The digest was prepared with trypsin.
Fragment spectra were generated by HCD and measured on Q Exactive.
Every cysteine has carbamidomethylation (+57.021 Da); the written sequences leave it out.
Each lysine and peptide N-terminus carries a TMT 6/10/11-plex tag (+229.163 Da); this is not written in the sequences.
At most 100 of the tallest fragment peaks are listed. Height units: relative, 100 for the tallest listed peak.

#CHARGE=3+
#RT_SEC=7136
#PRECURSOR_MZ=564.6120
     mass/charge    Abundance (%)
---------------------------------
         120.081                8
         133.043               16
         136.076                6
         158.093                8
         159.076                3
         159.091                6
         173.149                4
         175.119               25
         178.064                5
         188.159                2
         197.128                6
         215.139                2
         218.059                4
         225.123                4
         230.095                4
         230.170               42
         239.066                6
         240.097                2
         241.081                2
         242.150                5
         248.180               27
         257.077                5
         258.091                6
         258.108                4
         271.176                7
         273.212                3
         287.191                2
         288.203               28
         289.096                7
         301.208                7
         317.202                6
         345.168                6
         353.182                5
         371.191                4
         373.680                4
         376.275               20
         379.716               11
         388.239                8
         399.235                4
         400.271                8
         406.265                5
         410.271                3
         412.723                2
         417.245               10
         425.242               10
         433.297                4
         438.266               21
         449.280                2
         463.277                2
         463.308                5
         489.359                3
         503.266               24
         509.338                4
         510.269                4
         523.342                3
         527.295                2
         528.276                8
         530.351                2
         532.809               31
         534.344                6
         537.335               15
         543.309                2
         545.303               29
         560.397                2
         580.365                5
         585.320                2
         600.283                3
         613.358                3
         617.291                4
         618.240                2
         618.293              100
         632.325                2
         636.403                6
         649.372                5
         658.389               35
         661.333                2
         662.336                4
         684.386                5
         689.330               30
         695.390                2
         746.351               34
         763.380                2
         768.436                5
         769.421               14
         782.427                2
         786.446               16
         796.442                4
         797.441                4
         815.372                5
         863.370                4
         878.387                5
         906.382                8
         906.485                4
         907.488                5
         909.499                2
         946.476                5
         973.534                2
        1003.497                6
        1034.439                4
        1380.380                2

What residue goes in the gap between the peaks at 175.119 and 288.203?
A difference of 113.084 is observed; it matches leucine or isoleucine (L/I), residue mass 113.084.

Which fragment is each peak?
133.043 Imm-C(cam)
158.093 y1-NH3
175.119 y1
218.059 internal GC
230.170 intact tag
240.097 internal QE-H2O
242.150 internal QL
258.108 internal QE
271.176 y2-NH3
288.203 y2
289.096 internal CQ
317.202 b1
353.182 internal LQE-H2O
371.191 internal LQE
388.239 b2
399.235 y3-H2O
417.245 y3
503.266 b3
527.295 y4-H2O
528.276 y4-NH3
545.303 y4
600.283 b4-H2O
618.293 b4
658.389 y5
661.333 a5
689.330 b5
746.351 b6
768.436 y6-H2O
769.421 y6-NH3
786.446 y6
878.387 a7
906.382 b7
946.476 y7
1003.497 y8
1034.439 b8

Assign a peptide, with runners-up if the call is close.
1. SADDAGCQLQELR | 0.99
Probable second peptide in the scan: AHVVPCFDASK, charge 3, m/z 563.64; its peaks: y1 376.275, b2 438.266, y2 463.308, y3 534.344, b3 537.335, b4 636.403, y4 649.372, y5 796.442